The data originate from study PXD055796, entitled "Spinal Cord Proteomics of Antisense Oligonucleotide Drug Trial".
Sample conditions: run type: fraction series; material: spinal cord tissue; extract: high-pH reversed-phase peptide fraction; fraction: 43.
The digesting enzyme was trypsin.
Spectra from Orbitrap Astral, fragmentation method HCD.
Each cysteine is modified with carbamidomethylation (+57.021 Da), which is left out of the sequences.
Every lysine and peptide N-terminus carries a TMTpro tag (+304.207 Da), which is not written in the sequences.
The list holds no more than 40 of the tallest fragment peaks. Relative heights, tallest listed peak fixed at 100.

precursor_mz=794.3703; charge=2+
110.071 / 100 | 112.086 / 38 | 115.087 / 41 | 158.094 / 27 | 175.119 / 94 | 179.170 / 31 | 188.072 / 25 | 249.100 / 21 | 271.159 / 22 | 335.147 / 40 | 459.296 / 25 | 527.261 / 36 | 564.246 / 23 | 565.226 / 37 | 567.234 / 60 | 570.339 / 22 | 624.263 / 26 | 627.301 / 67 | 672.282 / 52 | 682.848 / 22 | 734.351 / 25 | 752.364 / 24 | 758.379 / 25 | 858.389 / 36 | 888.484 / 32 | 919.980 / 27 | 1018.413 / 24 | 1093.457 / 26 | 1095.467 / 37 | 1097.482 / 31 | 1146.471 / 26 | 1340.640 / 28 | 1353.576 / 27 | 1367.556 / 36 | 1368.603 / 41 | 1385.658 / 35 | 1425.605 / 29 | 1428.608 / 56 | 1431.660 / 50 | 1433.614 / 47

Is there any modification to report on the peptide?
The answer is no.

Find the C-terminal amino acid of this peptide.
Arginine, i.e. R.

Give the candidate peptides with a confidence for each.
HQCSVHAECR (almost certain, 99%)

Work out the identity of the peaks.
110.071 Imm-H, 175.119 y1, 627.301 b8 2+, 672.282 y5, 335.147 y2, 112.086 Imm-R-NH3, 565.226 y9-NH3 2+, 527.261 b6 2+, 858.389 y7, 158.094 y1-NH3, 1146.471 y9, 1018.413 y8

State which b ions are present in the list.
b6 and b8.

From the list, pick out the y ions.
y1, y2, y5, y7, y8 and y9.

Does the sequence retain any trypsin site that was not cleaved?
Zero missed sites.